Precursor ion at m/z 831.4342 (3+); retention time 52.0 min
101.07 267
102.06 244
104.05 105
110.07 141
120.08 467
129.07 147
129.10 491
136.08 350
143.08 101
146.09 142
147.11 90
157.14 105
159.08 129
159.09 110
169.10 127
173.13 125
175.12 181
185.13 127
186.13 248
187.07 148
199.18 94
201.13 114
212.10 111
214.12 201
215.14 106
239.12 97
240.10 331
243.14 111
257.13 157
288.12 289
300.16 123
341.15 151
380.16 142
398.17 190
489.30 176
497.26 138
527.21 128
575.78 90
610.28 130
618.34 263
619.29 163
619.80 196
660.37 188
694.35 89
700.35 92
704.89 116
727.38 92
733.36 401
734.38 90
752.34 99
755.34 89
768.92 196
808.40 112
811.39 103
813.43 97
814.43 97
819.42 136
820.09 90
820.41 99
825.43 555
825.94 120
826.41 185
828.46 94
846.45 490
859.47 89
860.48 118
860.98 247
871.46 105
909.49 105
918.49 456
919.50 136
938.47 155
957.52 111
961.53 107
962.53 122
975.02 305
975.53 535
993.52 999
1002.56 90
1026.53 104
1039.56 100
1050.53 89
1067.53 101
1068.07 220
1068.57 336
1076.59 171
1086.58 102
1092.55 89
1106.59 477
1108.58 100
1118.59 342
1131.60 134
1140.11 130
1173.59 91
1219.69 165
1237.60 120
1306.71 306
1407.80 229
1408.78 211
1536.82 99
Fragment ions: 101.07 is a1, 102.06 is Imm-E, 120.08 is Imm-F, 129.10 is y1-H2O, 147.11 is y1, 157.14 is internal-AL-CO, 159.08 is internal-TG, 159.09 is Imm-W, 173.13 is internal-SL-CO, 185.13 is internal-AL, 187.07 is internal-GE, 201.13 is internal-SL, 215.14 is internal-EL-CO, 239.12 is b2-H2O, 240.10 is b2-NH3, 243.14 is internal-EL, 257.13 is b2, 288.12 is internal-TGE, 300.16 is internal-GEL, 341.15 is b3-NH3, 398.17 is b4-NH3, 489.30 is y3, 497.26 is y7 2+, 527.21 is b5-NH3, 618.34 is y4, 733.36 is y5, 755.34 is b7-NH3, 768.92 is y12 2+, 825.43 is precursor-H2O 3+, 846.45 is y6, 860.98 is y14 2+, 909.49 is y15-H2O 2+, 918.49 is y15 2+, 938.47 is b9-H2O, 975.02 is y16 2+, 975.53 is y7-H2O, 993.52 is y7, 1039.56 is y17 2+, 1067.53 is b10-H2O, 1068.07 is y18 2+, 1068.57 is y18 2+ 13C, 1106.59 is y8, 1118.59 is y19 2+, 1173.59 is b20 2+, 1219.69 is y9, 1306.71 is y10, 1407.80 is y11, 1536.82 is y12
Peptide matches: {"QQTGELDALETSLLFLDEWRK": "99%"}
Elemental formula: C111H174N28O37
Theoretical neutral mass: 2491.2595 Da
Precursor error: +8.5 ppm
Bond coverage: 17 of 20
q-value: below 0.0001

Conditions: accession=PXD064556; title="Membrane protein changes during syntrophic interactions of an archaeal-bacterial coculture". Organisms in this study: Nitratidesulfovibrio vulgaris str. Hildenborough and Methanococcus maripaludis S2. Conditions of this sample: material: whole cells; medium: CCMA medium, anaerobic, 37 °C; time: stationary phase. Peptides were generated by digestion with trypsin. Mass spectrometer Orbitrap Exploris 480, fragmentation HCD.